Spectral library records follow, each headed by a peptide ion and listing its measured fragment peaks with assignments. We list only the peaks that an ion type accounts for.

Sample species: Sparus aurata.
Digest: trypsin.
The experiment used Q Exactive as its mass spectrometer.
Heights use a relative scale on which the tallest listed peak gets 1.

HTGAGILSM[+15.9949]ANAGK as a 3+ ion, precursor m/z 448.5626
104.053 [0.172] (M immonium) | 110.071 [0.791] (H immonium) | 129.102 [1.000] (y1-18) | 130.086 [0.218] (y1-17) | 147.112 [0.356] (y1) | 204.133 [0.206] (y2) | 239.112 [0.190] (b2) | 275.170 [0.159] (y3) | 406.181 [0.174] (b5-18) | 424.191 [0.499] (b5)
460.248 [0.288] (y5) | 509.280 [0.276] (a6) | 519.264 [0.315] (b6-18) | 537.274 [0.594] (b6) | 630.317 [0.299] (y7-64) | 694.313 [0.338] (y7)
Probability: 0.99